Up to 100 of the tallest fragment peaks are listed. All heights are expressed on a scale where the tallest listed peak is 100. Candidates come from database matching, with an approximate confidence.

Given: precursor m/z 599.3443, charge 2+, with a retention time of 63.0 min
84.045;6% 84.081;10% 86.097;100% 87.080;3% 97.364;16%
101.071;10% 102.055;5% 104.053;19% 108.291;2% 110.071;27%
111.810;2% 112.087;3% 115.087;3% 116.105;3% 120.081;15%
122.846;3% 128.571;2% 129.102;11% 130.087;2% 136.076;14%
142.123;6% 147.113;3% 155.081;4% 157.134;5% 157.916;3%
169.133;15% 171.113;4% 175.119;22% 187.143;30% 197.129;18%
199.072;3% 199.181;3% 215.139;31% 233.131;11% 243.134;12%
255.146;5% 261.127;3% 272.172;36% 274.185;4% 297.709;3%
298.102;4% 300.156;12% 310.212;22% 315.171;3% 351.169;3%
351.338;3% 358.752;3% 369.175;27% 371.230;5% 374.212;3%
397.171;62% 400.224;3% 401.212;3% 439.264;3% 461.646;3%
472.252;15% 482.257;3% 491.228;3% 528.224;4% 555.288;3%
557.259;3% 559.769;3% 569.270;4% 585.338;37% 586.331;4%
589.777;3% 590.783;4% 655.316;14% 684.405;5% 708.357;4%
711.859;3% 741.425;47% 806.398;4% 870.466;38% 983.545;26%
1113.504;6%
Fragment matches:
175.119,y1 +R
272.172,y2 +P
401.212,y3 +E
472.252,y4 +A
585.338,y5 +I
684.405,y6 +V
741.425,y7 +G
870.466,y8 +E
983.545,y9 +L
215.139,b2 +LT
255.146,y2-NH3
197.129,b2-H2O
310.212,b3-H2O
187.143,a2
243.134,internal-LE
300.156,internal-LEG
84.045,immonium E-H2O
86.097,immonium L/I
102.055,immonium E
112.087,immonium R-NH3
What it could be:
1. LTLEGVIAEPR (99%)
PTMs: none
Formula: C53H92N14O17
Error: -2.0 ppm
Share of listed intensity explained: 54%
Backbone bonds with an ion: 9 of 10
Species: Paracoccus denitrificans
Order not shown by the fragments: L1-T2

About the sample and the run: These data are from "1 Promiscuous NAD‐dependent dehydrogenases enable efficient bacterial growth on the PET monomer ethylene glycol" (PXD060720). The analysed material came from Paracoccus denitrificans SD1. The sample: material: cells. enzyme=trypsin. Precursors were fragmented using HCD; instrument: Orbitrap Exploris 480.